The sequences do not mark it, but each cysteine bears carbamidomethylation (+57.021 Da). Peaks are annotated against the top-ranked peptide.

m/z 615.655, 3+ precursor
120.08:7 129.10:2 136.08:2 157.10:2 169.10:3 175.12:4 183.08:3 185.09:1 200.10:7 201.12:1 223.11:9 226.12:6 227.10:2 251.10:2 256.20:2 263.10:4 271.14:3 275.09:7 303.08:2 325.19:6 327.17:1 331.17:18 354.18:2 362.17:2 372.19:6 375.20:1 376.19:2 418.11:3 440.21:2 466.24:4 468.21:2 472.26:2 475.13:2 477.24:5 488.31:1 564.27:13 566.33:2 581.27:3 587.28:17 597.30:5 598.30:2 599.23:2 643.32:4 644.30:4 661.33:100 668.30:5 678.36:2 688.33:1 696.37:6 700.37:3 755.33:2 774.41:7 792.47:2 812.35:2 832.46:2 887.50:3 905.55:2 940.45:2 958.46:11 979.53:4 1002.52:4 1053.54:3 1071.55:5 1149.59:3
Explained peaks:
120.08 → imm(F)
157.10 → internal PS-CO
175.12 → y1
183.08 → b2-NH3
185.09 → internal PS
200.10 → b2
226.12 → internal PQ
263.10 → internal FD
271.14 → b3
325.19 → internal PQV
327.17 → internal TPQ
331.17 → y6++
354.18 → b4-H2O
362.17 → internal VFD
372.19 → b4
376.19 → internal FDL
472.26 → internal PQVF
477.24 → y4
564.27 → y5
587.28 → internal PQVFD
597.30 → b6
643.32 → y6-H2O
644.30 → y6-NH3
661.33 → y6
678.36 → b7-H2O
696.37 → b7
700.37 → internal PQVFDL
774.41 → y7
887.50 → y8
940.45 → b9-H2O
958.46 → b9
1002.52 → y9
1053.54 → b10-H2O
1071.55 → b10
1149.59 → y10
Best match: AQATPQVFDLLPSSSQR
P(correct): 0.99
Not ruled out: none in contention
Modified residues: none | Bonds covered: 12 of 16 | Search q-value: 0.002 | From protein: Thrombospondin-4 (THBS4, P35443) | Protein's organism: Homo sapiens | Cleavage: one end was not made by the enzyme | Residues whose order the peaks leave open: A1-Q2, P5-Q6, S14-Q16

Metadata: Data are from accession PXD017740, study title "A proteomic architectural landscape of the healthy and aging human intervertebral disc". The biological source of the sample is Homo sapiens. Sample details: material: intervertebral disc; extract: 4M guanidine hydrochloride extract, tryptic peptides; fraction: high pH reversed-phase fraction 2. The peptides result from digestion with trypsin. How were the spectra acquired? On Orbitrap Fusion Lumos, using HCD.